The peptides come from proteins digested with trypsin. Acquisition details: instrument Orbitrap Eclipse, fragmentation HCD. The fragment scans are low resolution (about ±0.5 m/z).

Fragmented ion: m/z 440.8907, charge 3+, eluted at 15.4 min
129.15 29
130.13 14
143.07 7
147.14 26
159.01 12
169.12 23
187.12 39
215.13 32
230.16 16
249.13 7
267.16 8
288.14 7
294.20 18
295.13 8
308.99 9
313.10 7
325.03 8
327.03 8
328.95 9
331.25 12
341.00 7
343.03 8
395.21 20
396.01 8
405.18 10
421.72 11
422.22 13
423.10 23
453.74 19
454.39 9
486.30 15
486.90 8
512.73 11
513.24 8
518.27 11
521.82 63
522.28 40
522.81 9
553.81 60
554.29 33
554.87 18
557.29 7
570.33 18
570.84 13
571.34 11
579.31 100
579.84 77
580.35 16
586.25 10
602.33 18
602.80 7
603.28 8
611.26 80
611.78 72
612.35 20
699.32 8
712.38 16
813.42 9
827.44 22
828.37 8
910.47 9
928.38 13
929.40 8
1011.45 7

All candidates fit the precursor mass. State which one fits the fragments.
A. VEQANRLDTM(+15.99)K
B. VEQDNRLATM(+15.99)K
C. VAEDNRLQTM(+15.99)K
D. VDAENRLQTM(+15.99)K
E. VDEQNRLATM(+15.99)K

Choose D, VDAENRLQTM(+15.99)K.

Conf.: very strong, 99%
Ions assigned: 129.15 y1-H2O+, 147.14 y1+, 187.12 a2+, 215.13 b2+, 294.20 y2+, 395.21 y3+, 453.74 y7++, 518.27 y8++, 553.81 y9++, 611.26 y10++